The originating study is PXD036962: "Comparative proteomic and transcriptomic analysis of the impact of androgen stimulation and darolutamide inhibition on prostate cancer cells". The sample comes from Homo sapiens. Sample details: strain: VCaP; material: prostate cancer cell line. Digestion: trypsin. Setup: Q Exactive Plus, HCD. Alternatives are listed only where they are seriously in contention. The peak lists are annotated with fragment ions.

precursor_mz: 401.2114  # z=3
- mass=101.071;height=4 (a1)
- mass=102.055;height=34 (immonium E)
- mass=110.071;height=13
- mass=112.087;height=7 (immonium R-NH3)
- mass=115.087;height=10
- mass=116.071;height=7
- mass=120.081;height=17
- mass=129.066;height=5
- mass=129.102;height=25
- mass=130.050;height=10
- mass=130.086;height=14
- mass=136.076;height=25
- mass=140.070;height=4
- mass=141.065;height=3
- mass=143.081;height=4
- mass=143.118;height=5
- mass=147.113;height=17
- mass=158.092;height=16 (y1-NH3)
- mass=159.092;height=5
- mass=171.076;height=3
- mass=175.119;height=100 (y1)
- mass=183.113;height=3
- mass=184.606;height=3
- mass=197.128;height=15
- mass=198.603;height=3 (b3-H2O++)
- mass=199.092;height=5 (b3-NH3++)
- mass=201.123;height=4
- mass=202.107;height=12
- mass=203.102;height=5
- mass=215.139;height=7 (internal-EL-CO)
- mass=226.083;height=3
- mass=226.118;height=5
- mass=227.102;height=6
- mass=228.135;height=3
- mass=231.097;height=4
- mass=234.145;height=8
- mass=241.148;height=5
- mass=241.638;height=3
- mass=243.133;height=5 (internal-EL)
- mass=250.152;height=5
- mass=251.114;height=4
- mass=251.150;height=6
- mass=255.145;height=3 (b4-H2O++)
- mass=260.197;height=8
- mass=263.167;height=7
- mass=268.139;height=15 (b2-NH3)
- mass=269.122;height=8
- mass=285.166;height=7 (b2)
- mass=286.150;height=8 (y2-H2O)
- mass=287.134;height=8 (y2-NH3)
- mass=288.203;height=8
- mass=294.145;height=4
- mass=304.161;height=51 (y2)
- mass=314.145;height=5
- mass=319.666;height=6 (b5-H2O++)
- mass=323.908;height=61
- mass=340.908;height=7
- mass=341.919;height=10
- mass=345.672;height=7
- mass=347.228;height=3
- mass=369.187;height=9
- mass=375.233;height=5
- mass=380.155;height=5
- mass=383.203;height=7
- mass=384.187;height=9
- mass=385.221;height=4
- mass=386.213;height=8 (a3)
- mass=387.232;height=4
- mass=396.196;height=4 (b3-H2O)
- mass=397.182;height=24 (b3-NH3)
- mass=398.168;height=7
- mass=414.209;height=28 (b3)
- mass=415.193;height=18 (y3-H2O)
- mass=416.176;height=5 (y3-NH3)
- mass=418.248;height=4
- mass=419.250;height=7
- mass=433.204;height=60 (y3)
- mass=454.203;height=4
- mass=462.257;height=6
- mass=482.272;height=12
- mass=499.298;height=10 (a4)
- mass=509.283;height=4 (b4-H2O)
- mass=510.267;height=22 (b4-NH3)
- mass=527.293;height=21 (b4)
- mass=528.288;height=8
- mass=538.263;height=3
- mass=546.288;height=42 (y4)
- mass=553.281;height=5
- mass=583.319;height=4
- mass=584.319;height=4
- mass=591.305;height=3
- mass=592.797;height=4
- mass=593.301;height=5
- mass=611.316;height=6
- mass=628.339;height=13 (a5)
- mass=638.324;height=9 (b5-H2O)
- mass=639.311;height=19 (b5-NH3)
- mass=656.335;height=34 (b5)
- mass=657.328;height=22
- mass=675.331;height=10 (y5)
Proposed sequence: QRELEIEER (99%)
Precursor error: +2.1 ppm
From protein: Eukaryotic translation initiation factor 3 subunit A (EIF3A, Q14152)
Protein positions: 860-868
Residues whose order the peaks leave open: Q1-R2